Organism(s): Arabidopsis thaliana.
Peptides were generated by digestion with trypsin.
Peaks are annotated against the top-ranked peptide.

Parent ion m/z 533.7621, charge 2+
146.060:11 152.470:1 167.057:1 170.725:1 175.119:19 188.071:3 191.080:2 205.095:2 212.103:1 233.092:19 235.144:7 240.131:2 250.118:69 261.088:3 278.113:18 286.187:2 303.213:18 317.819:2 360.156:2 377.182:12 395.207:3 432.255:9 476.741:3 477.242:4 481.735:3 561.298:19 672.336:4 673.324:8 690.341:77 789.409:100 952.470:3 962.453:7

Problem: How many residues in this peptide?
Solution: 8 residues long.

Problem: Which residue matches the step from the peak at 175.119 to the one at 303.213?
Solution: A gap of 128.094 fits lysine (K), residue mass 128.095.

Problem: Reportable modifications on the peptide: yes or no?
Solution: No modification to report.

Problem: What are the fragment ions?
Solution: 175.119 is y1+; 303.213 is y2+; 432.255 is y3+; 561.298 is y4+; 690.341 is y5+; 789.409 is y6+; 395.207 is y6++; 952.470 is y7+; 476.741 is y7++; 278.113 is b2+; 377.182 is b3+; 286.187 is y2-NH3+; 672.336 is y5-H2O+; 261.088 is b2-NH3+; 360.156 is b3-NH3+; 250.118 is a2+

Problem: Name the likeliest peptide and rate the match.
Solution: NYVEEEKR
Match confidence: confident
Alternatives: none

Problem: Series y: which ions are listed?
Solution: y1, y2, y3, y4, y5, y6 and y7.